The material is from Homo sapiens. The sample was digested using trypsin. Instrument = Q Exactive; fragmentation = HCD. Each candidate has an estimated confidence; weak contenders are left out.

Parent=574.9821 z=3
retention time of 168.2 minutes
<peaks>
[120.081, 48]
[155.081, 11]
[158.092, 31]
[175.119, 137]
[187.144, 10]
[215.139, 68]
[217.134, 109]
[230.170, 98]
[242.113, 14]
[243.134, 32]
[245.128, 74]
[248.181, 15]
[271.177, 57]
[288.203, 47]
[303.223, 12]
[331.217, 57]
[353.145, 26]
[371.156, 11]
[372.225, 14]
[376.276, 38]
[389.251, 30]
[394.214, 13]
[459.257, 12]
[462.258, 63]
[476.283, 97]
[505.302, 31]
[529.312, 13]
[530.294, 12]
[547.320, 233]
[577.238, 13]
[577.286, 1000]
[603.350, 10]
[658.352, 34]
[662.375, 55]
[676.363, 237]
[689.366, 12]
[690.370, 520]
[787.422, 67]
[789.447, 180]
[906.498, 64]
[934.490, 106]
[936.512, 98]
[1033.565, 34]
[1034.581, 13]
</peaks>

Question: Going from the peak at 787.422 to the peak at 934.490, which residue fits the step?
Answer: It works out to 147.068, which fits phenylalanine (F) (residue mass 147.068).

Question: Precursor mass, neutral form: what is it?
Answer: 1721.924 Da, calculated as (m/z − 1.00728) × 3.

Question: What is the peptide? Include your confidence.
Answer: [+229.1629]-TMDLPFLEASTLR
ID confidence: 0.99

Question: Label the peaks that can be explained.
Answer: 175.119 (y1 +R); 288.203 (y2 +L); 389.251 (y3 +T); 476.283 (y4 +S); 547.320 (y5 +A); 676.363 (y6 +E); 789.447 (y7 +L); 936.512 (y8 +F); 1033.565 (y9 +P); 331.217 (b1 +[+229.1629]-T); 462.258 (b2 +M); 577.286 (b3 +D); 690.370 (b4 +L); 787.422 (b5 +P); 934.490 (b6 +F); 158.092 (y1-NH3); 271.177 (y2-NH3); 372.225 (y3-NH3); 459.257 (y4-NH3); 529.312 (y5-H2O); 530.294 (y5-NH3); 658.352 (y6-H2O); 303.223 (a1); 662.375 (a4); 906.498 (a6); 187.144 (internal TL-CO); 215.139 (internal TL); 217.134 (internal PF-CO); 243.134 (internal LE); 245.128 (internal PF); 120.081 (Imm-F); 230.170 (cleaved tag)